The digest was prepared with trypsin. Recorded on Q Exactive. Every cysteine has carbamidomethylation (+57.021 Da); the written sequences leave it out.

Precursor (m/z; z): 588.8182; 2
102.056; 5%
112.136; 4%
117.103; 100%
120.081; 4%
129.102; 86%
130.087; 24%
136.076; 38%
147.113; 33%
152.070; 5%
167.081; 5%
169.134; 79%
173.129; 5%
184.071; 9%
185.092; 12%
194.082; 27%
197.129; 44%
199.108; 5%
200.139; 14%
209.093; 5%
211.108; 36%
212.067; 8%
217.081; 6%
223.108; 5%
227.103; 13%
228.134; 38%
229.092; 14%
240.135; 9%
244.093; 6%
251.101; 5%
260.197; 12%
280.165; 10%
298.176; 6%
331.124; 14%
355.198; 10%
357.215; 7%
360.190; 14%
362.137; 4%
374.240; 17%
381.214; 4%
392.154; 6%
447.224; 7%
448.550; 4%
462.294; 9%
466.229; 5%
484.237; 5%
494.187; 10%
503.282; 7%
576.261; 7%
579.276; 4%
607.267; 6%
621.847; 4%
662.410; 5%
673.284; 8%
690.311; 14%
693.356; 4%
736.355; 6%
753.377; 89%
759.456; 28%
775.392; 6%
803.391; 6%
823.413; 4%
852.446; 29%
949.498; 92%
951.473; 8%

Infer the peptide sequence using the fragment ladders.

The precursor sits at m/z 588.8182 with charge 2+, so the neutral mass is 1175.622 Da.

y ladder from the C-terminus, baseline water + proton = 19.018:
y1 147.113: +128.095 = K
y2 260.197: +113.084 = L/I
y3 374.240: +114.043 = N
y4 503.282: +129.042 = E
y6 753.377: +250.095 = a gap (could be S + Y, in either order)
y7 852.446: +99.069 = V
y8 949.498: +97.052 = P
Subtracting the last y ion from MH+: 227.13 = a gap (could be A + R, or L/I + N, or Q + V, in either order)

b series from the N-terminal end, starting value H+ (1.007):
b2 228.134: +227.127 = a gap (could be A + R, or L/I + N, or Q + V, in either order)
b 803.391: +575.257 = a gap, not read here
From the last b ion to the whole peptide (MH+ - H2O): 355.23 = a gap, not read here

From these steps alone: (227.127 Da)PV(250.095 Da)ENLK. I and L are not distinguished.

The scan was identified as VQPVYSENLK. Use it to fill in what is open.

VQ weighs 227.127, for the gap of 227.127.
YS weighs 250.095, for the gap of 250.095.
Peptide mass: 1175.619 Da (calculated).

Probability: 99%
Peak assignments:
102.056 immonium E
129.102 y1-H2O
130.087 y1-NH3
136.076 immonium Y
147.113 y1
169.134 internal-PV-CO
197.129 internal-PV
200.139 a2
211.108 b2-NH3
217.081 internal-SE
223.108 internal-YS-CO
228.134 b2
244.093 internal-EN
251.101 internal-YS
260.197 y2
331.124 internal-SEN
357.215 y3-NH3
360.190 internal-PVY
374.240 y3
447.224 internal-PVYS
494.187 internal-YSEN
503.282 y4
690.311 internal-PVYSEN
736.355 y6-NH3
753.377 y6
803.391 b7
852.446 y7
949.498 y8
Another precursor seems to contribute: NNYKPEKEPSITTLK, 3+, precursor 587.99. Ions: b2 229.092, b3 392.154, y4 462.294, y6 662.410, y7 759.456